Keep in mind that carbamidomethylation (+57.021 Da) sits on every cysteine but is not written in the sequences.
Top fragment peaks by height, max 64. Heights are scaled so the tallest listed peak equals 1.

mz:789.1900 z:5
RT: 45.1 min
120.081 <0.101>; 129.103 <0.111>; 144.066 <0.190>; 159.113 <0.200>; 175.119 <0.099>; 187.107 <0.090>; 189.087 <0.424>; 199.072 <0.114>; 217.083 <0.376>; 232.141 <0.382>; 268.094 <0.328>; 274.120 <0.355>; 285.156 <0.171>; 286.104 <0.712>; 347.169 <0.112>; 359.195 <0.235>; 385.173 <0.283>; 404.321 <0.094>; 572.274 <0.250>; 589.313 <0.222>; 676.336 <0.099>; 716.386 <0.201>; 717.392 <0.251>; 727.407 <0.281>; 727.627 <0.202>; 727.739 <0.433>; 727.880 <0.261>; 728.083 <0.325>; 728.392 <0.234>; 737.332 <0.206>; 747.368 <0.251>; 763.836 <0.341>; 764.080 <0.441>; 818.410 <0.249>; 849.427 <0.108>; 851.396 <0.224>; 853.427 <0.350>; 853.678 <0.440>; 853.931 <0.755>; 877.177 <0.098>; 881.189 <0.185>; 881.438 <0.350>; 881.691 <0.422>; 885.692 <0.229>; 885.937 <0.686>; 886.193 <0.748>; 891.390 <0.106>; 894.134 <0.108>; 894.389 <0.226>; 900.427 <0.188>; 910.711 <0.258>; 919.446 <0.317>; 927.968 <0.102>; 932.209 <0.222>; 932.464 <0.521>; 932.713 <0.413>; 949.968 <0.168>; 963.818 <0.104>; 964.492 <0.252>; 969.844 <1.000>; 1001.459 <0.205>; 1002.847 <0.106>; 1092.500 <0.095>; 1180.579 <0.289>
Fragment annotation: 175.119 y1 +R; 232.141 y2 +G; 347.169 y3 +D; 676.336 y6 +LTD; 747.368 y7 +A; 818.410 y8 +A; 919.446 y9 +T; 572.274 y11²⁺ +SH; 737.332 y15²⁺; 900.427 y18²⁺ +VQV; 949.968 y19²⁺ +V; 969.844 y28³⁺; 1002.847 y29³⁺ +V; 1180.579 y34³⁺; 217.083 b2 +DT; 199.072 b2-H2O; 286.104 b3-H2O; 385.173 b4-H2O; 189.087 a2
Proposed sequence: DTSVEGSEMVPGKVELQEKVVQVSAGDSHTAALTDDGR
Probability correct: 90%
Modifications: none
Elemental formula: C163H269N47O64S
Calculated monoisotopic mass: 3940.8960 Da
Mass error: +4.5 ppm
Bond coverage: 15 of 37
Taxon: Homo sapiens

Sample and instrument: The sample originates from Homo sapiens. Peptides were produced with trypsin as the protease. The data were collected using HCD fragmentation.